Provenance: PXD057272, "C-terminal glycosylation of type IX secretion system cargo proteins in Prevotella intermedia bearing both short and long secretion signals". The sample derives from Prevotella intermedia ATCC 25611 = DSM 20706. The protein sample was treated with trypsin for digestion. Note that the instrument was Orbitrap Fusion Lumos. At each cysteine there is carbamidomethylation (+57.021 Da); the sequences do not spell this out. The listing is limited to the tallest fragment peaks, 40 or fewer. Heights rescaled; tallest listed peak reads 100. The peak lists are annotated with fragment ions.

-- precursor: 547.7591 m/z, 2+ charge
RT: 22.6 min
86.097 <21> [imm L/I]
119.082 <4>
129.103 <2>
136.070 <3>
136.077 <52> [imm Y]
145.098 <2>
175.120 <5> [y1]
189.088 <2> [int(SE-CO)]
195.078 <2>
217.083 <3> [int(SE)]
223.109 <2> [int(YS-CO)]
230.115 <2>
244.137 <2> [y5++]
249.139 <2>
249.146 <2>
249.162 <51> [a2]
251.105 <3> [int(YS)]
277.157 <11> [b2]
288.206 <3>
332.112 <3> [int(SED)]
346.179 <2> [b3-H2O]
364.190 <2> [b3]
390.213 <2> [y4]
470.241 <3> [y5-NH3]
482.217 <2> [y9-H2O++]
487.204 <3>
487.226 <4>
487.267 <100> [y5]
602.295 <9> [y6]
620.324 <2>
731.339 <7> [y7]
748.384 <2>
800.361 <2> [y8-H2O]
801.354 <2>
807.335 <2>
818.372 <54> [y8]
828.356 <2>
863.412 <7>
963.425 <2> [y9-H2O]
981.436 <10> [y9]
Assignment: LYSEDPGSAR [near certain, 99%]
Modified residues: none
Elemental formula: C46H71N13O18
Calculated mass: 1093.5040 Da
Mass error: -0.3 ppm
Intensity explained: 89%
Measured neutral mass: 1093.504 Da
Order taken from the database: G7-A9